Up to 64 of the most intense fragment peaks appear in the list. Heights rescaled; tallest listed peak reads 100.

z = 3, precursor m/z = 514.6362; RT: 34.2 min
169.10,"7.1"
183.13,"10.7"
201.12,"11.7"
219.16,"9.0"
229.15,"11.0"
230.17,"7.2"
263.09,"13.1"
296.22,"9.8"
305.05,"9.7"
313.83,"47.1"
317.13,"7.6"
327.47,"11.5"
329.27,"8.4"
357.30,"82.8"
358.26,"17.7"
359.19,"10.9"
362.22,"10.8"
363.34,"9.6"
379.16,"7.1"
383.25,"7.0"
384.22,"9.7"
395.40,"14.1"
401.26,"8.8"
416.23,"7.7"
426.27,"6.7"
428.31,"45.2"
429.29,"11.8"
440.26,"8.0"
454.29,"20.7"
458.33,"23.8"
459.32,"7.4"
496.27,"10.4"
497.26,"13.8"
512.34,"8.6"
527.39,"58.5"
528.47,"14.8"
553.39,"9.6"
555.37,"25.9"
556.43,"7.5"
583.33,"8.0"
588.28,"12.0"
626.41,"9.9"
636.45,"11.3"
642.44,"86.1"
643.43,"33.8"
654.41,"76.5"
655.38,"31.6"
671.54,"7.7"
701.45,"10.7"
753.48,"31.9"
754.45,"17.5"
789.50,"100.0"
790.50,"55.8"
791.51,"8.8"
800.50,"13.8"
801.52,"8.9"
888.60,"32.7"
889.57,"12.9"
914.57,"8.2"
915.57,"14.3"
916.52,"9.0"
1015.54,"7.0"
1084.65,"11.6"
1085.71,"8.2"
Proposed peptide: VTKEPVVFDVAPLK (prob. 0.50); else VTKEPVVFDVAPIK (prob. 0.50)
Measured neutral mass: 1540.887 Da
What each peak is for the first candidate:
357.30,y3 +PLK
428.31,y4 +A
527.39,y5 +V
642.44,y6 +D
789.50,y7 +F
395.40,y7^2+
888.60,y8 +V
1084.65,y10 +PV
671.54,y12^2+ +KE
201.12,b2 +VT
329.27,b3 +K
458.33,b4 +E
555.37,b5 +P
654.41,b6 +V
753.48,b7 +V
1015.54,b9 +FD
183.13,b2-H2O
440.26,b4-H2O
636.45,b6-H2O
626.41,a6
358.26,y3 13C
429.29,y4 13C
459.32,b4 13C
528.47,y5 13C
556.43,b5 13C
643.43,y6 13C
655.38,b6 13C
754.45,b7 13C
790.50,y7 13C
889.57,y8 13C
1085.71,y10 13C

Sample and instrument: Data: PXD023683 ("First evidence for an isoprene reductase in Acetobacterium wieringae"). Experimental condition: organism: enrichment culture (Acetobacterium wieringae and Comamonas sp.); material: cells; medium: H2/bicarbonate minimal medium; treatment: no isoprene; time: 10 days. Digestion of the proteins employed trypsin. Spectra from Orbitrap Fusion Lumos, fragmentation method HCD. Expect fragment mass errors of up to 0.5 m/z.